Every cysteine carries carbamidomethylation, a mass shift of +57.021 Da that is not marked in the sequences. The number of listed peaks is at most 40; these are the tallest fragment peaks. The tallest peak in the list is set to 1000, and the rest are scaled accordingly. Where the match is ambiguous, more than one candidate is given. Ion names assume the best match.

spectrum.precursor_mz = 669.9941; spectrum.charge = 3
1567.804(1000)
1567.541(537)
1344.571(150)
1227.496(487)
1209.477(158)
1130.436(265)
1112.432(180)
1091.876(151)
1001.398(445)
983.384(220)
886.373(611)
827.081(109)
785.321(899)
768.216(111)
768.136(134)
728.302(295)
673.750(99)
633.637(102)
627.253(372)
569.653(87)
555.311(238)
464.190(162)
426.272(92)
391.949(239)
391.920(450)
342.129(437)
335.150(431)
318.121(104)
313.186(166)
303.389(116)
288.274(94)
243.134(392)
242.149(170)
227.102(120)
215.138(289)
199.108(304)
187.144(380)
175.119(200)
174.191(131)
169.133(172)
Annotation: 175.119 y(1); 335.150 y(2); 464.190 y(3); 627.253 y(4); 728.302 y(5); 785.321 y(6); 886.373 y(7); 1001.398 y(8); 1130.436 y(9); 1227.496 y(10); 243.134 b(2); 555.311 b(5); 318.121 y(2)-NH3; 983.384 y(8)-H2O; 1112.432 y(9)-H2O; 1209.477 y(10)-H2O; 215.138 a(2); 199.108 internal PE-CO; 227.102 internal PE; 242.149 internal LQ; 313.186 internal LQA; 342.129 internal PED; 426.272 internal LQAL
Shortlist:
1) LELQALLPEDTGTYECR: 99%
PTMs: only the fixed ones; Calculated monoisotopic mass: 2006.9619 Da; Order not shown by the fragments: L1-E2, L3-A5

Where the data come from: The sample analysed here came from Schistosoma mansoni. Sample details: material: esophageal fragment of adult worm; time: adult, 45 days after mouse infection. Proteolysis: trypsin. Data acquired on Q Exactive HF.